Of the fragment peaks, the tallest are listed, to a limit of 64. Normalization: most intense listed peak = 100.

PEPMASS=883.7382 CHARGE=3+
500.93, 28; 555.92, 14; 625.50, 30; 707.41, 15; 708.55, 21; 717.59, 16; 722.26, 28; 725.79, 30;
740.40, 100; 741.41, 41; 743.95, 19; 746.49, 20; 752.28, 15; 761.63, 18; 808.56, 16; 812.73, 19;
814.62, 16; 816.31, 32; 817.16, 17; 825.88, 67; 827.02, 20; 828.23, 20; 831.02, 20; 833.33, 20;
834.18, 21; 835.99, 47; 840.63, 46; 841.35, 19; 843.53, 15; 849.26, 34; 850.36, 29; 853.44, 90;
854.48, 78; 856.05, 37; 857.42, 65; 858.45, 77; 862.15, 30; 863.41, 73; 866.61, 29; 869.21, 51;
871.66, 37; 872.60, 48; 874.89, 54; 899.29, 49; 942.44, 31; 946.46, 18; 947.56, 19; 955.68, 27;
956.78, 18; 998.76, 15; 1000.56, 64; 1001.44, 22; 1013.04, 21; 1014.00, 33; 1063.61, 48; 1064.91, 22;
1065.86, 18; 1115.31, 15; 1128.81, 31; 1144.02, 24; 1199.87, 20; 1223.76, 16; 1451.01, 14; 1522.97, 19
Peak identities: none
Top candidate: no reliable match
Observed mass: 2648.193 Da

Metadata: Species sampled: Mus musculus. The peptides come from proteins digested with trypsin. MS instrument: LTQ Orbitrap Elite | fragmentation: CID. Fragment m/z values are accurate only to about 0.5.